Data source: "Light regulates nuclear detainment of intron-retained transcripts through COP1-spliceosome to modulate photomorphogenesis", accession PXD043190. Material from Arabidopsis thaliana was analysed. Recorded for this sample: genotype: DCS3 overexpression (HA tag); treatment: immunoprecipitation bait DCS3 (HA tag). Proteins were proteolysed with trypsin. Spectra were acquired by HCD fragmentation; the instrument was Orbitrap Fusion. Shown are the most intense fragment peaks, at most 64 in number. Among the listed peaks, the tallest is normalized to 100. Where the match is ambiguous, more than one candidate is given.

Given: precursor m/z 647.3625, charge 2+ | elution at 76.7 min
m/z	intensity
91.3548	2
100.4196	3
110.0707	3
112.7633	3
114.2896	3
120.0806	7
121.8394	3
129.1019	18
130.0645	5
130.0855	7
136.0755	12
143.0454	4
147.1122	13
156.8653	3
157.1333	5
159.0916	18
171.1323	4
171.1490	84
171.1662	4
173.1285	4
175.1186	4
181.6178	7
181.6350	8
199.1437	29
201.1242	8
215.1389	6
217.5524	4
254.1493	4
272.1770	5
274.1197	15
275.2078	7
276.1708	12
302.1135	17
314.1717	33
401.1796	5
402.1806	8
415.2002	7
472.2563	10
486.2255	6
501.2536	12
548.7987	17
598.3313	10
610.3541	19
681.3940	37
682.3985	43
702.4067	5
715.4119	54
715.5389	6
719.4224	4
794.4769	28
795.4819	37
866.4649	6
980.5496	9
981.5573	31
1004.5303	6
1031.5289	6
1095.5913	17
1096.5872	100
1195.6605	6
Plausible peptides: {"VVDWLASTFKK": "99%"}
Elemental formula: C62H96N14O16
Error: -1.9 ppm
Intensity explained: 40%
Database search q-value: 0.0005
Neutral mass: 1292.710 Da
Order taken from the database: S7-F9
Annotated peaks:
imm F 120.0806
y1-H2O 129.1019
y1-NH3 130.0855
y1 147.1122
imm W 159.0916
a2 171.1490
b2 199.1437
y2 275.2078
b3 314.1717
internal VDW 401.1796
internal DWL 415.2002
y5 610.3541
y6 681.3940
y7 794.4769
y8 980.5496
y9 1095.5913